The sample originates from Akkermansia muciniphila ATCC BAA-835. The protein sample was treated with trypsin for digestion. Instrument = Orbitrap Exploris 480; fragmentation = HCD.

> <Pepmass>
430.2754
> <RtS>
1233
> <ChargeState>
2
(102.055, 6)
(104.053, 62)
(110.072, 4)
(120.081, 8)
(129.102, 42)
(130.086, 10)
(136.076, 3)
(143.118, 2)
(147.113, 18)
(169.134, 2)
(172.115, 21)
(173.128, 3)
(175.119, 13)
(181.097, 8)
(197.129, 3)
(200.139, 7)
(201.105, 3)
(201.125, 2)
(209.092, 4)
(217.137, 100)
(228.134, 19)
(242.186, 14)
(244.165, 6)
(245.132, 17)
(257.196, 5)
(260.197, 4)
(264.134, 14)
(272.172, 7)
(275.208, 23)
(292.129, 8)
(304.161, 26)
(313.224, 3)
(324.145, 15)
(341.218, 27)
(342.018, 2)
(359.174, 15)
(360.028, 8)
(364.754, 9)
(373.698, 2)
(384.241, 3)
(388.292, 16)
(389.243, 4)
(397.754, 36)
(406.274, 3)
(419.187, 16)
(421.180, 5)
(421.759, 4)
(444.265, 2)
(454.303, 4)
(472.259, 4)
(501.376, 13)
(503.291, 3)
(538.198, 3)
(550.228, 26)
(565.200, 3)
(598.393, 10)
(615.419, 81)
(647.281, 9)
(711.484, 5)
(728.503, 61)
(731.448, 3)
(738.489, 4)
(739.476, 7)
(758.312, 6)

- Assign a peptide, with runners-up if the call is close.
  MLNLLKK
Assignment confidence: very high, 99%

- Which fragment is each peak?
    104.053 immonium M
  129.102 y1-H2O
  130.086 y1-NH3
  147.113 y1
  200.139 int. LN-CO
  217.137 a2
  228.134 int. LN
  242.186 int. LK
  245.132 b2
  257.196 y2-H2O
  275.208 y2
  341.218 int. LNL
  359.174 b3
  364.754 y6++
  388.292 y3
  421.759 parent-NH3++
  444.265 a4
  454.303 int. LNLL
  472.259 b4
  501.376 y4
  598.393 y5-NH3
  615.419 y5
  728.503 y6

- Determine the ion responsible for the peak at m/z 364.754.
  Ion: y6++. m/z: 364.754. Corresponds to the last 6 residues (LNLLKK), charge 2+.